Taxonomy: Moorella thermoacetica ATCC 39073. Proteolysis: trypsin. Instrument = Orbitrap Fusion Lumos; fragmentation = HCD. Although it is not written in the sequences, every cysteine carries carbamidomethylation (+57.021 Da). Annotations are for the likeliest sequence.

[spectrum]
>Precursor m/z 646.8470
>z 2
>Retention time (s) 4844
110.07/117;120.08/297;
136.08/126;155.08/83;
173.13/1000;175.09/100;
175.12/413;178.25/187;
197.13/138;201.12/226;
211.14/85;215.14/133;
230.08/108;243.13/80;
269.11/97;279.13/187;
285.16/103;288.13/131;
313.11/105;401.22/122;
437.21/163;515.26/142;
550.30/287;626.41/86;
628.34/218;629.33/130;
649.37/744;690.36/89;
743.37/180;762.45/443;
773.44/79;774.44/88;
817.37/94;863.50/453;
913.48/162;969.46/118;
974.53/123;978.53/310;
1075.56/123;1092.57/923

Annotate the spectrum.
ion	m/z
y1+ +R	175.12
y3+ +FD	437.21
y4+ +I	550.30
y5+ +V	649.37
y6+ +I	762.45
y7+ +T	863.50
y8+ +D	978.53
y9+ +N	1092.57
b2+ +SI	201.12
a2+	173.13
TI-H2O internal	197.13
TI internal	215.14
ND internal	230.08
imm F	120.08

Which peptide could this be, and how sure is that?
SINDTIVIFDR, probability 99%

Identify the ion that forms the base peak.
At m/z 173.13 the ion is a2+, which denotes the first 2 residues (SI), charge 1+, minus CO.

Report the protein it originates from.
Protein-export membrane protein SecF (secF, Q2RHU7), residues 193 to 203 (not unique: other genes encoding it, 1).

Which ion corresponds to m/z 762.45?
The peak at m/z 762.45 is assigned to y6+, which represents the last 6 residues (IVIFDR), charge 1+.

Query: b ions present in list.
b2.